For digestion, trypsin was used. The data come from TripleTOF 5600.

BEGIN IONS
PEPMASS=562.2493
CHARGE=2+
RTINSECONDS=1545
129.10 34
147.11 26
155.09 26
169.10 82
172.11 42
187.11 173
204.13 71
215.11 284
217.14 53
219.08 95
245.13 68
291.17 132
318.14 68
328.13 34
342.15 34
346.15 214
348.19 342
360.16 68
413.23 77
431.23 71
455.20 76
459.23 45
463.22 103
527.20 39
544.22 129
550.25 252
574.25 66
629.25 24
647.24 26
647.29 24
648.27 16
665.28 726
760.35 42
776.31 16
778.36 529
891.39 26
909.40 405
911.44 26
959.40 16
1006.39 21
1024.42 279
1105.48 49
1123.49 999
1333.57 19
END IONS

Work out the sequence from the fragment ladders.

Precursor m/z 562.2493, charge 2+, neutral mass 1122.484 Da.

Reading from the C-terminal end, the y series starts at water plus a proton (19.018):
y1 147.11: +128.09 = K
y2 204.13: +57.02 = G
y3 291.17: +87.04 = S
y4 348.19: +57.02 = G
y5 463.22: +115.03 = D
y6 550.25: +87.03 = S
y7 665.28: +115.03 = D
y8 778.36: +113.08 = L/I
y9 909.40: +131.04 = M
y10 1024.42: +115.02 = D
From the final y ion to the full peptide (MH+): 99.07 = V

b ladder, starting at 1.007 for a proton, read from the N-terminus:
b2 215.11: +214.10 = a gap that may be D + V (this step gives no order)
b3 346.15: +131.04 = M
b4 459.23: +113.08 = L/I
b5 574.25: +115.02 = D
b7 776.31: +202.06 = a gap that may be A + M, or C + V, or D + S (this step gives no order)

The peptide assignment is VDMLDSDGSGK, for which the calculated mass is 1122.486 Da. Note that the steps do not separate L from I.

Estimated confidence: 0.99
What each peak is: 147.11 y1 | 187.11 a2 | 204.13 y2 | 215.11 b2 | 291.17 y3 | 318.14 a3 | 328.13 b3-H2O | 346.15 b3 | 348.19 y4 | 360.16 int. DML | 431.23 a4 | 455.20 y9++ | 459.23 b4 | 463.22 y5 | 550.25 y6 | 574.25 b5 | 665.28 y7 | 760.35 y8-H2O | 776.31 b7 | 778.36 y8 | 891.39 y9-H2O | 909.40 y9 | 1024.42 y10 | 1123.49 p